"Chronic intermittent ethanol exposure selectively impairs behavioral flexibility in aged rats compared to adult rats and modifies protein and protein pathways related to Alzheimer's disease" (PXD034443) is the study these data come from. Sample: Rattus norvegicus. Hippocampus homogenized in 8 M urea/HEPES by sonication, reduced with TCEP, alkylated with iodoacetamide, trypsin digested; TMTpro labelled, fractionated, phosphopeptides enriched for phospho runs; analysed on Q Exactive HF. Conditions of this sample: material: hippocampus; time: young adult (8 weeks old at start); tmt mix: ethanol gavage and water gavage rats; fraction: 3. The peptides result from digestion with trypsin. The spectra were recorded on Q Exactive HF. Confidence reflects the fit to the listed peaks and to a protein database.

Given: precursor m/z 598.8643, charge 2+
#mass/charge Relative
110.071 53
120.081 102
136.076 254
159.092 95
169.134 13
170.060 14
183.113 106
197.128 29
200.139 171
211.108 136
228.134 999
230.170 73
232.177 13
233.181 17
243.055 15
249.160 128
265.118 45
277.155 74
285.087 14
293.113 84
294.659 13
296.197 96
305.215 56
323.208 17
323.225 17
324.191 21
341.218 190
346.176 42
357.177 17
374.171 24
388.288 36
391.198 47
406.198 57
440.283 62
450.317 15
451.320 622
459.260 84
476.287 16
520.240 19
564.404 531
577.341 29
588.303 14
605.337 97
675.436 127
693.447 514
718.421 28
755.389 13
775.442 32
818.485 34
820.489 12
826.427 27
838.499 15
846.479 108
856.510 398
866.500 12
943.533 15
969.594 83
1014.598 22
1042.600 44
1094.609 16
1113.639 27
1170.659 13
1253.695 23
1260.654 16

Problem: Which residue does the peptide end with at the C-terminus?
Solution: K = lysine.

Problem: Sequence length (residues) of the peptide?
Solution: Residue count: 7.

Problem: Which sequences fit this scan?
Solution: LNLYELK[TMTpro] [very high]

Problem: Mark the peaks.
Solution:
mz,ion
228.134,b2
451.320,y1
564.404,y2
693.447,y3
856.510,y4
136.076,Y immonium
341.218,b3
200.139,a2
211.108,b2-NH3
249.160,internal-LY-CO
675.436,y3-H2O
293.113,internal-YE
969.594,y5
277.155,internal-LY
406.198,internal-LYE
305.215,cleaved tag
391.198,internal-NLY
265.118,internal-YE-CO
324.191,b3-NH3
520.240,internal-NLYE
323.208,b3-H2O
838.499,y4-H2O

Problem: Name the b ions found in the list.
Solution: b2 and b3.

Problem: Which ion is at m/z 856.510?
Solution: m/z 856.510 is due to y4, that is, the last 4 residues (YELK), charge 1+.

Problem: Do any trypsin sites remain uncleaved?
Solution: None were missed.